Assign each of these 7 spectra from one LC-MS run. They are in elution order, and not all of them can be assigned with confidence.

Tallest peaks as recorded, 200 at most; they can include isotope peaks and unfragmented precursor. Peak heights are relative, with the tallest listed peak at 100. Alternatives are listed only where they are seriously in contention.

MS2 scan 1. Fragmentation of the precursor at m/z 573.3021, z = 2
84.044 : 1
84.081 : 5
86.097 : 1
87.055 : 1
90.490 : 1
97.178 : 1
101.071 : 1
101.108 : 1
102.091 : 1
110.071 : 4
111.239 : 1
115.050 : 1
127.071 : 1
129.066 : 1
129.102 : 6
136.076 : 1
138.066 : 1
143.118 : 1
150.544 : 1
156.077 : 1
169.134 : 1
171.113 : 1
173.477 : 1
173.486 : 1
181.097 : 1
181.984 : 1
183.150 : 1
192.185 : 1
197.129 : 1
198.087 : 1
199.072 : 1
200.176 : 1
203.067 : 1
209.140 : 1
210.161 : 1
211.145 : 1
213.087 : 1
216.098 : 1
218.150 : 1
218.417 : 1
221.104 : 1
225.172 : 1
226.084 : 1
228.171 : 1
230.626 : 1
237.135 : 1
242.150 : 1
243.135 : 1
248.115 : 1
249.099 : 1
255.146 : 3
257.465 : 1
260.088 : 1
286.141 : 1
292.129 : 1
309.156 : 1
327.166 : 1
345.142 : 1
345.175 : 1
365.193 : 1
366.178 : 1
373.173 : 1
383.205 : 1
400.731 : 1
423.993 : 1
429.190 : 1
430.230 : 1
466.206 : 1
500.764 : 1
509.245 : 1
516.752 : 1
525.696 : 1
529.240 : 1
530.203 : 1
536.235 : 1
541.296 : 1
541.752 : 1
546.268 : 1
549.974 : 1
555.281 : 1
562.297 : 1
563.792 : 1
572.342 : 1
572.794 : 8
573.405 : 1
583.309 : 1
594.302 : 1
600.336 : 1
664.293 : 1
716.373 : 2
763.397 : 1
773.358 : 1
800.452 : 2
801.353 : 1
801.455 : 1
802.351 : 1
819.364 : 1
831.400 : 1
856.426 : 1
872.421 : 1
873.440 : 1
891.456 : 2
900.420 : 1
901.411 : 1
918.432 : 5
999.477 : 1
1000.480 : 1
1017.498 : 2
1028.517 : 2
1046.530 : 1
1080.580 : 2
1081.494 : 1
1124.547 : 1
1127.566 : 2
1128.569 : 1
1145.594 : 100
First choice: KVSDGIYQHV (prob. 0.90)
Backbone bonds with an ion: 8 of 9 | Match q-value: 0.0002
Fragment matches:
1145.594: p
84.081: K-NH3 immonium
918.432: y8
110.071: H immonium
255.146: y2
1017.498: y9
891.456: b8
716.373: y6
1028.517: b9
86.097: L/I immonium
366.178: y3-NH3
136.076: Y immonium
430.230: b4
546.268: y4
600.336: b6
831.400: y7
101.108: a1
228.171: b2
900.420: y8-H2O
101.071: Q immonium
210.161: b2-H2O
237.135: y2-H2O
84.044: Q-NH3 immonium
365.193: y3-H2O
901.411: y8-NH3
383.205: y3
572.342: a6
873.440: b8-H2O
583.309: b6-NH3
763.397: b7
200.176: a2
529.240: y4-NH3
211.145: b2-NH3

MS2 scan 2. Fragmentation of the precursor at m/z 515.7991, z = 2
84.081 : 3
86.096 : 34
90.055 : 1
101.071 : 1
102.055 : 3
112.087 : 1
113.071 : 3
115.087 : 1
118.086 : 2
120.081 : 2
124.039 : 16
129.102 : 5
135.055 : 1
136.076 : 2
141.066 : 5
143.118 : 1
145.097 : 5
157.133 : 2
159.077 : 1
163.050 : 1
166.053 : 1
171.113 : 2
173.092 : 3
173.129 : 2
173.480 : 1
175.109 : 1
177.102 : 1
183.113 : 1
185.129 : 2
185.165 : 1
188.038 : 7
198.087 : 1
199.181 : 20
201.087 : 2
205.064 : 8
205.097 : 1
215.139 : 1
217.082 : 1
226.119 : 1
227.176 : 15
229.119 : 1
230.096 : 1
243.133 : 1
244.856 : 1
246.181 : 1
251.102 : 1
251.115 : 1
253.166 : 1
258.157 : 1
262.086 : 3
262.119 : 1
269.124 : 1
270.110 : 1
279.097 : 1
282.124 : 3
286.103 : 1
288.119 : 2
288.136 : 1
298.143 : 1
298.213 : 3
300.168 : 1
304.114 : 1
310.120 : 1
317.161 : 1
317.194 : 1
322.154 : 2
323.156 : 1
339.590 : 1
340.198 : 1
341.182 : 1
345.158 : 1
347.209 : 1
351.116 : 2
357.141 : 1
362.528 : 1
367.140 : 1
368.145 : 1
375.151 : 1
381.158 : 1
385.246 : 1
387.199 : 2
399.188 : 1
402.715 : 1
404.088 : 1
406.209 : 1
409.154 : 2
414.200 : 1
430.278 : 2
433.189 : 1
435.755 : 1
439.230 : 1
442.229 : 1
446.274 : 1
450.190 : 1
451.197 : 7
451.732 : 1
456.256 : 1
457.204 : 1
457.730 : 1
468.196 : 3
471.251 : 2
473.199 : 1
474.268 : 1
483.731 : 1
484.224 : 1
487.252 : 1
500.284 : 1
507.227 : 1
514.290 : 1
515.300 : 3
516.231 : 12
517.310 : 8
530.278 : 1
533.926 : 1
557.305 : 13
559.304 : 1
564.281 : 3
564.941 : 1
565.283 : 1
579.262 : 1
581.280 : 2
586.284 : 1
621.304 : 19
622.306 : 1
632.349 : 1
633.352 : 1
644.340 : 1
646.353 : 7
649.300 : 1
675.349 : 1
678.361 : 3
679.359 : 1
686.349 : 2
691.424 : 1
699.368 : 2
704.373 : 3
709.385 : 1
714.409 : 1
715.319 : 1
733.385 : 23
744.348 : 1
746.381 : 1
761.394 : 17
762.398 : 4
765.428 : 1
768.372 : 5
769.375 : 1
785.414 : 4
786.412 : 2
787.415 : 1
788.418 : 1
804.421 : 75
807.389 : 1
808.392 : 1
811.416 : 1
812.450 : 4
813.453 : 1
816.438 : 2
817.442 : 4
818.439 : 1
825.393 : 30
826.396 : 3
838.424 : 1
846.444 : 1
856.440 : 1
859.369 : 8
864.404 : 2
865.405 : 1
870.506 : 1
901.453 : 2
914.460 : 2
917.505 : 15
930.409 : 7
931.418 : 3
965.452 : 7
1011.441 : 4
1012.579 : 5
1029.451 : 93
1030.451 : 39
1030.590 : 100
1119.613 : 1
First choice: ILASESIRAA (prob. 0.99)
Backbone bonds with an ion: 8 of 9 | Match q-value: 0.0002
Fragment matches:
1030.590: p
804.421: y8
86.096: L/I immonium
733.385: y7
199.181: a2
917.505: y9
227.176: b2
646.353: y6
298.213: b3
102.055: E immonium
288.119: internal ASE
430.278: y4
402.715: y8^2
870.506: b8
500.284: y5-NH3
385.246: b4
375.151: internal ASES
90.055: y1
435.755: b8^2
286.103: internal SES-H2O
317.194: y3
714.409: b7
112.087: R-NH3 immonium
300.168: y3-NH3
270.110: internal ASE-H2O
304.114: internal SES

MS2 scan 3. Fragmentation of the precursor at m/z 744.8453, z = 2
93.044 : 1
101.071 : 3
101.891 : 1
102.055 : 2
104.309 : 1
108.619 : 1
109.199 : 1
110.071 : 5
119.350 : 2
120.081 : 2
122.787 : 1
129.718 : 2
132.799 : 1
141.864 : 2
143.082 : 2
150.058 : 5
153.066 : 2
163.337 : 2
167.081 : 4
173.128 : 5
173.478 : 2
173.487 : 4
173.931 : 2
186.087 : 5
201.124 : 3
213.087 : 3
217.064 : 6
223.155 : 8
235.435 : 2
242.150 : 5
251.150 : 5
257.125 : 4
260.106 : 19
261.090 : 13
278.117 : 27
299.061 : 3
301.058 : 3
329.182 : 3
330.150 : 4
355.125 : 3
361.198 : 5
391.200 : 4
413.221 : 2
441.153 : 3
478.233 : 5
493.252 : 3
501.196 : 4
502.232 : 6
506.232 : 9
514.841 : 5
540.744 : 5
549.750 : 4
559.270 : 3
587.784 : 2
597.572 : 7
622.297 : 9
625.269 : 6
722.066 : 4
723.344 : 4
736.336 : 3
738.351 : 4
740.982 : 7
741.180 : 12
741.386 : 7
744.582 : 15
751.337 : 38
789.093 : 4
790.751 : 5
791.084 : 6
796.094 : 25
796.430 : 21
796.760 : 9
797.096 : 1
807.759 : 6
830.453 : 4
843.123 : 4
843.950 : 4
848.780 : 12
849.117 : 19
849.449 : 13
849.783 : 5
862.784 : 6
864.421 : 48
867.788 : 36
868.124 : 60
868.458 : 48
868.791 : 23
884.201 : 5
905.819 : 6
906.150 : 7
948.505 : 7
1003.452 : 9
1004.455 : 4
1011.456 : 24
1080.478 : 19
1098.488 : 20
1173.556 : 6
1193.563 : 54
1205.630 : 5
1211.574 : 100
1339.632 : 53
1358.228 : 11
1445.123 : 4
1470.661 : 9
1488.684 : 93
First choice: HIQNEEIM(ox)SLQM (prob. 0.99)
Backbone bonds with an ion: 9 of 11 | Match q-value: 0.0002
Fragment matches:
1211.574: b10
1488.684: p
1193.563: b10-H2O
1339.632: b11
864.421: b7
751.337: b6
278.117: y2
1011.456: b8
1098.488: b9
260.106: y2-H2O
1080.478: b9-H2O
261.090: y2-NH3
506.232: b8^2
622.297: b5
223.155: a2
625.269: y5
110.071: H immonium
478.233: y4
540.744: b9-H2O^2
251.150: b2
242.150: internal IQ
173.128: internal SL-CO
150.058: y1
361.198: b3-H2O
738.351: y6
391.200: y3
723.344: a6
549.750: b9^2
501.196: internal QNEE
101.071: Q immonium
201.124: internal SL
493.252: b4
736.336: p-NH3^2
329.182: internal SLQ
102.055: E immonium

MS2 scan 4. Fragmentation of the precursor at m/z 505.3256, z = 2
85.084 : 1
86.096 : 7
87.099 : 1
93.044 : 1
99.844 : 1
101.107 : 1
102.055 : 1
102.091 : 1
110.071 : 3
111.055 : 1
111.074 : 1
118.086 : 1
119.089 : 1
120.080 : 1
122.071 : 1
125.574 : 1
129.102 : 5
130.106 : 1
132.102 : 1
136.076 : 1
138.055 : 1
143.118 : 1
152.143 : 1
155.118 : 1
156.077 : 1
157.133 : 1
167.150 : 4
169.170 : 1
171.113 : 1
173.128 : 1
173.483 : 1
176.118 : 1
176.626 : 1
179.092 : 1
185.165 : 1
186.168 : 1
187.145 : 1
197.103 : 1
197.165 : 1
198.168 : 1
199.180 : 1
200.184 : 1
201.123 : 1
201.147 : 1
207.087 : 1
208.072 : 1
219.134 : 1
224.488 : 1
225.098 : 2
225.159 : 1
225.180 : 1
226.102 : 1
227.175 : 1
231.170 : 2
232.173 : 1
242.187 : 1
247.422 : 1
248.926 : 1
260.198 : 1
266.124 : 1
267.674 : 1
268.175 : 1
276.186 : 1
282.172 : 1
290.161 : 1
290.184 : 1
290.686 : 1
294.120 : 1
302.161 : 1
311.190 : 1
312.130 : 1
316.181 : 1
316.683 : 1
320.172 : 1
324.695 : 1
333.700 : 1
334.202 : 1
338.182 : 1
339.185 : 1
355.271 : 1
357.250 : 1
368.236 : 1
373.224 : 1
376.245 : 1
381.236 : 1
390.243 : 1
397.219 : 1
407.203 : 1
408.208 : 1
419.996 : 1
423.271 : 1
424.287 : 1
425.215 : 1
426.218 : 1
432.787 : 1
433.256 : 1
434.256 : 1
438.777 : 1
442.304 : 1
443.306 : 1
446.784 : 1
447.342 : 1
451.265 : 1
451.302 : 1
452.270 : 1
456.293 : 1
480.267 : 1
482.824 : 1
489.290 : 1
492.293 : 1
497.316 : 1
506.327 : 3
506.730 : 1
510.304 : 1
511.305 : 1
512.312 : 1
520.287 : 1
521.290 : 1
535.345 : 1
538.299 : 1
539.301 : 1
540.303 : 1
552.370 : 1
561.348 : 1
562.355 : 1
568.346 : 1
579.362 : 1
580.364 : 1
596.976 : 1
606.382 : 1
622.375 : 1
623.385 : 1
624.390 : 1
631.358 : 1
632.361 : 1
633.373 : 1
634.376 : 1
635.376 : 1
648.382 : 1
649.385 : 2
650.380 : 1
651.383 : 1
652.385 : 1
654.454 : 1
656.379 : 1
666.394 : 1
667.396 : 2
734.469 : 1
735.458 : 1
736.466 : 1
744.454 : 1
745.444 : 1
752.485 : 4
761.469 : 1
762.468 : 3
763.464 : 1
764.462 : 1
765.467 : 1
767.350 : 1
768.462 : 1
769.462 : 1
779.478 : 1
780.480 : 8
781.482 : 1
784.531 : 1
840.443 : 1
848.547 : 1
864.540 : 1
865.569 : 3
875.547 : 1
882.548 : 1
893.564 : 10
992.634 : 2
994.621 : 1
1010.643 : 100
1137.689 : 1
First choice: KLLSHSLLV (prob. 0.60)
Fragment matches:
86.096: L/I immonium
110.071: H immonium
231.170: y2
118.086: y1
779.478: b7
333.700: b6^2
875.547: b8-NH3
666.394: b6
390.243: b7^2
446.784: b8^2
87.099: L/I immonium M+1
579.362: b5
648.382: b6-H2O
290.184: b5^2
355.271: b3
424.287: b4-H2O
761.469: b7-H2O
242.187: b2
101.107: a1
442.304: b4
324.695: b6-H2O^2
561.348: b5-H2O
381.236: b7-H2O^2
768.462: y7
225.159: b2-NH3
232.173: y2 M+1
443.306: b4 M+1
568.346: y5
111.074: H immonium M+1
562.355: b5-H2O M+1
119.089: y1 M+1

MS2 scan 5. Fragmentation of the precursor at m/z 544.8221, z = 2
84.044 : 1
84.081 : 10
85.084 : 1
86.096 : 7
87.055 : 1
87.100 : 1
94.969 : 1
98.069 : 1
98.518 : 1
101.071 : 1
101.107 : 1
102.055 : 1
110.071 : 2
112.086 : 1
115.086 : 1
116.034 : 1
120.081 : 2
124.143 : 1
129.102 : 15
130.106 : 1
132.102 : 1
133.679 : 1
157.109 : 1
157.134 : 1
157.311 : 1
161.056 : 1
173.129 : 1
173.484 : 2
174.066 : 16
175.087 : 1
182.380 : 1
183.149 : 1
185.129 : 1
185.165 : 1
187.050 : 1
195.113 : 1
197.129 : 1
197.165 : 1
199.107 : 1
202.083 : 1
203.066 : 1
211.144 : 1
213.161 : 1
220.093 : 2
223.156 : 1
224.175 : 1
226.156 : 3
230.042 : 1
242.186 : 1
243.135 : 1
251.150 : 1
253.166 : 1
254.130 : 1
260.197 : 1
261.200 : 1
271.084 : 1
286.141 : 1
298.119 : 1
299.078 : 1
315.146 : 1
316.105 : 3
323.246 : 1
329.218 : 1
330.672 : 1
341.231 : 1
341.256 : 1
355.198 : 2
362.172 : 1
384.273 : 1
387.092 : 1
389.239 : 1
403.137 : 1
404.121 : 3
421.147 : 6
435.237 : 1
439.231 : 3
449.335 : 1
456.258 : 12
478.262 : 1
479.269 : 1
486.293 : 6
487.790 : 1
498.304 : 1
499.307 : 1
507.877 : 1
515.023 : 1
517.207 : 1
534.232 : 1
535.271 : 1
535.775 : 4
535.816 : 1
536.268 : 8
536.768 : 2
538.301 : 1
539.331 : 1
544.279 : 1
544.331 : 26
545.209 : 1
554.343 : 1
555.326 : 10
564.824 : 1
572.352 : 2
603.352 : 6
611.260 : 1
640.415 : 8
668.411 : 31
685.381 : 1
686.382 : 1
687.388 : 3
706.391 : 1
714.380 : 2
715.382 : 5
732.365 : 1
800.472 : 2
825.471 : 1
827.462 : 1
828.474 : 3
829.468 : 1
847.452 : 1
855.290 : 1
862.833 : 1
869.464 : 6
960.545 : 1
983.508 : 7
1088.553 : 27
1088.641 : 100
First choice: KLVFDPKEL (prob. 0.90)
Backbone bonds with an ion: 6 of 8 | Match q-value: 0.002
Fragment matches:
1088.641: p
84.081: K-NH3 immonium
86.096: L/I immonium
486.293: y4
603.352: b5
120.081: F immonium
243.135: y2-H2O
847.452: y7
960.545: y8
242.186: b2
101.107: a1
102.055: E immonium
132.102: y1
341.256: b3
224.175: b2-H2O
389.239: y3
84.044: E-H2O immonium
535.816: p-H2O^2
323.246: b3-H2O
85.084: K-NH3 immonium M+1
87.100: L/I immonium M+1

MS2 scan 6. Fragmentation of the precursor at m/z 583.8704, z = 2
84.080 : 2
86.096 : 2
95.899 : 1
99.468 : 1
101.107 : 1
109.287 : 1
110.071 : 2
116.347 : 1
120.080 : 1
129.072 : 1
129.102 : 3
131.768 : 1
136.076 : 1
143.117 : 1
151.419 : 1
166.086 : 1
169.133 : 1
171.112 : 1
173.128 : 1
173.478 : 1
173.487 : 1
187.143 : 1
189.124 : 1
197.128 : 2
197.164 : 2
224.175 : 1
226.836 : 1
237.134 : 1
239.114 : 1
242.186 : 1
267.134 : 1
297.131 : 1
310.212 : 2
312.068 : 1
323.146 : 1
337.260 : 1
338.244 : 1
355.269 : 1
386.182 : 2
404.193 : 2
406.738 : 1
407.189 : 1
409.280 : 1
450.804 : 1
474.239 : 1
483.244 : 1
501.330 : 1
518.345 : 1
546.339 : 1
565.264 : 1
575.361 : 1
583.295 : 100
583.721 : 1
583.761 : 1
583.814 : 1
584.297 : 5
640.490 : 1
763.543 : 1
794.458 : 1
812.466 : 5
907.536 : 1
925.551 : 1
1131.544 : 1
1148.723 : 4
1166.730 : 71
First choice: KLLPVLVHTF (prob. 0.90)
Backbone bonds with an ion: 5 of 9 | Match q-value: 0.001
Fragment matches:
1166.730: p
812.466: y7
386.182: y3-H2O
84.080: K-NH3 immonium
110.071: H immonium
86.096: L/I immonium
404.193: y3
925.551: y8
355.269: b3
120.080: F immonium
763.543: b7
337.260: b3-H2O
907.536: y8-H2O
224.175: b2-H2O
794.458: y7-H2O
406.738: y7^2
267.134: y2
450.804: b8^2
338.244: b3-NH3
501.330: b9^2
166.086: y1
242.186: b2
101.107: a1

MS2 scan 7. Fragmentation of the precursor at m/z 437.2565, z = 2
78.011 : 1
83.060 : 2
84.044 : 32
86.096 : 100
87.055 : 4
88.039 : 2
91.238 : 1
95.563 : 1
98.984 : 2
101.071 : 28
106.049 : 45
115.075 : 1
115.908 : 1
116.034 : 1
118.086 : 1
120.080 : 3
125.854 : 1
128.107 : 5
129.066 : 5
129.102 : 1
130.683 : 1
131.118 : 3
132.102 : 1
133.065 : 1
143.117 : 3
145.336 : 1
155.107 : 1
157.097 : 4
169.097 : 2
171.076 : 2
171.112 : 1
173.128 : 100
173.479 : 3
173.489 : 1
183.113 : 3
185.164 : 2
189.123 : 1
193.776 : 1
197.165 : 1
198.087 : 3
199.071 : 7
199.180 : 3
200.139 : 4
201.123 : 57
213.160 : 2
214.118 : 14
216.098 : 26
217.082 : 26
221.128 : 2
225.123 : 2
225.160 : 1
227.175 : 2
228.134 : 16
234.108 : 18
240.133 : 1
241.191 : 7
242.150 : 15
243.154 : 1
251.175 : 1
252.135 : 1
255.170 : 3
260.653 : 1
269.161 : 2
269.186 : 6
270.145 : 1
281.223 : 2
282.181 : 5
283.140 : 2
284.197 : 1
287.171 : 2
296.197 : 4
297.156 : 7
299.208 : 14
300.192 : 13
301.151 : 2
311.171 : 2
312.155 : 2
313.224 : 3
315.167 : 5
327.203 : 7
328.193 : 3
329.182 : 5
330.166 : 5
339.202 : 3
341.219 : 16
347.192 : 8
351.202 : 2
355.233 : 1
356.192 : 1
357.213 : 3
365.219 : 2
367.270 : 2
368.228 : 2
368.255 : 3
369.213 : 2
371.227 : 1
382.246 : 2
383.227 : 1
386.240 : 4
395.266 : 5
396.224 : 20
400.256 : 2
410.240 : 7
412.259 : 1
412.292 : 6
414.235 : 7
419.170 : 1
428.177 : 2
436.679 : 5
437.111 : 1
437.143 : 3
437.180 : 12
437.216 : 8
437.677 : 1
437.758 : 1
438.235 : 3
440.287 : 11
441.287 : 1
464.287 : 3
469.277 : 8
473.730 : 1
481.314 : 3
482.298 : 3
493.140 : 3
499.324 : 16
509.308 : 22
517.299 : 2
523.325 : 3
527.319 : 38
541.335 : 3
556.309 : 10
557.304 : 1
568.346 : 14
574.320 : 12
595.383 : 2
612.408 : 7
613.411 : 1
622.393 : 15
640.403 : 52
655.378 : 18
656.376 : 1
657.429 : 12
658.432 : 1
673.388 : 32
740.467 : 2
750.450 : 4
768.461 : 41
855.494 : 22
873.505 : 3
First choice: SLVGGLLQS (prob. 0.99)
Backbone bonds with an ion: 7 of 8 | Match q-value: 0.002
Fragment matches:
86.096: L/I immonium
173.128: a2
201.123: b2
640.403: b7
106.049: y1
768.461: b8
527.319: b6
673.388: y7
84.044: Q-NH3 immonium
101.071: Q immonium
216.098: y2-H2O
217.082: y2-NH3
509.308: b6-H2O
396.224: b5-H2O
234.108: y2
655.378: y7-H2O
499.324: a6
228.134: internal GGL
341.219: internal GGLL
622.393: b7-H2O
242.150: internal LQ
214.118: internal VGG
300.192: b3
574.320: y6
556.309: y6-H2O
347.192: y3
414.235: b5
327.203: internal LVGG
612.408: a7
282.181: b3-H2O
329.182: y3-H2O
330.166: y3-NH3
750.450: b8-H2O
157.097: internal VG
386.240: a5
339.202: b4-H2O
873.505: p
199.180: internal LL-CO
143.117: internal GL-CO
183.113: b2-H2O
357.213: b4
517.299: y5
88.039: y1-H2O
185.164: internal LV-CO
740.467: a8
213.160: internal LV
227.175: internal LL
412.259: internal GLLQ
171.112: internal GL
355.233: internal LLQ
656.376: y7-H2O M+1
284.197: internal GLL
613.411: a7 M+1
129.102: internal VG-CO
243.154: internal LQ M+1

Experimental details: Organism: Homo sapiens. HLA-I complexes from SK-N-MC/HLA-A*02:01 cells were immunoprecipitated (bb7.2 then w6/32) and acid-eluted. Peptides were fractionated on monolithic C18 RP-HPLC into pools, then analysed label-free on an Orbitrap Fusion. Digestion enzyme: none used. MS/MS acquired on Orbitrap Fusion.